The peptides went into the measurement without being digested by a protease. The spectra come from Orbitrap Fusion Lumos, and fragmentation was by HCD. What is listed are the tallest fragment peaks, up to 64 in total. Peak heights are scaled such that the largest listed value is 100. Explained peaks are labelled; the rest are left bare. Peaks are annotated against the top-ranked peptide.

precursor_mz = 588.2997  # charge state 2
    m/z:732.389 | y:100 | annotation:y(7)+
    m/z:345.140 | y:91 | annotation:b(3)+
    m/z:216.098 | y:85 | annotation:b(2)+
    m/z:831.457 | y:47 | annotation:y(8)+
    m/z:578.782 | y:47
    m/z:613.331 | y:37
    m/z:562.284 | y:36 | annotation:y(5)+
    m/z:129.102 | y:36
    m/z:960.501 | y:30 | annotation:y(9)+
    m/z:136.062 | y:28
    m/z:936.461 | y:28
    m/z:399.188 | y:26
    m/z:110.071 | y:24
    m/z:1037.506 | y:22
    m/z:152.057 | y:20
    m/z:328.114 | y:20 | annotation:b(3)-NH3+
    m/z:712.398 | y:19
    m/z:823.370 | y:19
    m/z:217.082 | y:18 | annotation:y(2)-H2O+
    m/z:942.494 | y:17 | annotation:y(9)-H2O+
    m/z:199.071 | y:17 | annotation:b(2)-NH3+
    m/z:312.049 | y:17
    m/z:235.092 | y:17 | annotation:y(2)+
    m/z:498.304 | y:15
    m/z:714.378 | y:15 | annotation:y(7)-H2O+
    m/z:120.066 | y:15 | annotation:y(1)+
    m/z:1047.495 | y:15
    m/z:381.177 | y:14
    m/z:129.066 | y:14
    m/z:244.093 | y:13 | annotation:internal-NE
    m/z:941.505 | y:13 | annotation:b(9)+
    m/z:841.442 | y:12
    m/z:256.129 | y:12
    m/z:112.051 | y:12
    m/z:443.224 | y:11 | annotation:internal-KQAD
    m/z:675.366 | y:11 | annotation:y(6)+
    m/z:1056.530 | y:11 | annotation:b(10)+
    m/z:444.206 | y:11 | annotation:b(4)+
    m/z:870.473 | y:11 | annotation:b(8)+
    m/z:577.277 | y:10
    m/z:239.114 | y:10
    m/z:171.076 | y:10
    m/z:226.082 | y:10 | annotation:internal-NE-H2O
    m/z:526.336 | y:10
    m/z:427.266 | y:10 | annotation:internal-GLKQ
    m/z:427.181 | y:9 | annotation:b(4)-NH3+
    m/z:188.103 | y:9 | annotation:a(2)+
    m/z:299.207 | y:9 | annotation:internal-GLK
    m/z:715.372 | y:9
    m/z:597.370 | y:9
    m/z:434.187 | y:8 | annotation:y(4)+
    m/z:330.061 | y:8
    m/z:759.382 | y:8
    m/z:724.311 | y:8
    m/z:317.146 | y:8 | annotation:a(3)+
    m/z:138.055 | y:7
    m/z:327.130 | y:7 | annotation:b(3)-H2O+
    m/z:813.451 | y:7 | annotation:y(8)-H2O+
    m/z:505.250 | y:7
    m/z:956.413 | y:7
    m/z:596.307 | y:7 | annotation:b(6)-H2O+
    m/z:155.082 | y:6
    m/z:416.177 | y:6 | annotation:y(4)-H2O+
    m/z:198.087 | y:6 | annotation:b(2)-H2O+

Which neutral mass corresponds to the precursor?
In daltons, 1174.585, from (m/z − 1.00728) × 2.

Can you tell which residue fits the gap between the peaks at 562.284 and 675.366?
Peak-to-peak difference 113.082; matches leucine or isoleucine (L/I), residue mass 113.084.

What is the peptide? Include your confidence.
  TNEVGLKQADT (0.99)

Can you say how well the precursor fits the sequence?
The theoretical value, m/z 588.2988, yields a relative error of +1.6 ppm.

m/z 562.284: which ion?
m/z 562.284 = y(5)+; the last 5 residues (KQADT), charge 1+.

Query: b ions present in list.
b2, b3, b4, b8, b9 and b10.

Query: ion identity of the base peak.
At m/z 732.389: y(7)+, corresponding to the last 7 residues (GLKQADT), charge 1+.